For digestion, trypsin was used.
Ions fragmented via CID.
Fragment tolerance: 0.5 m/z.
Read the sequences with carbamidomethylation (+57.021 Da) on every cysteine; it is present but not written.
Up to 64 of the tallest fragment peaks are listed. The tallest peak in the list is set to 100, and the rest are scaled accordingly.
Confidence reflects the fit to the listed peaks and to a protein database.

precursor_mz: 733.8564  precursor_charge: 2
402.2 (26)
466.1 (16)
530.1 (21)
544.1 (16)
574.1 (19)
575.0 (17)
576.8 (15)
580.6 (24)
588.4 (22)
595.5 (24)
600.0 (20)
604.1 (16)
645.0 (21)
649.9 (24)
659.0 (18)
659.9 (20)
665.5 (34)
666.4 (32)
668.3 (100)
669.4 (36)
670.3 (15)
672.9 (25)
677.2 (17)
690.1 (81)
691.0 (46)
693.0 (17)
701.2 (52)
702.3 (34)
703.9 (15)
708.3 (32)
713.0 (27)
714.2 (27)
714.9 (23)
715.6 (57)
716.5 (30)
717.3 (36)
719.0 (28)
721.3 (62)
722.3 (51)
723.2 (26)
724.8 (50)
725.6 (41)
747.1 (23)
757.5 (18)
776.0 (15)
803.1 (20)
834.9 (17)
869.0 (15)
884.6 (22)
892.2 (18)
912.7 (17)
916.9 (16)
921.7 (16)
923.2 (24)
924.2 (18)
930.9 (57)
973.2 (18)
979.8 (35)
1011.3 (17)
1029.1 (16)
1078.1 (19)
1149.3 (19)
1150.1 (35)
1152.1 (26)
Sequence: TAAATQFGSGWAWL (prob. 0.98)
Mods: none
Molecular formula: C69H95N17O19
Monoisotopic mass: 1465.6990 Da
Precursor mass error: -0.5 ppm
Intensity explained: 13%
Cleavages seen: 7 of 13
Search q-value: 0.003
Neutral mass: 1465.698 Da
Cleavage: one end was not made by the enzyme
Peak annotations:
544.1 → b6+
719.0 → y6+
724.8 → precursor-H2O++
776.0 → y7+
892.2 → b10+
923.2 → y8+
924.2 → y8+ 13C
1078.1 → b11+
1149.3 → b12+
1152.1 → y10+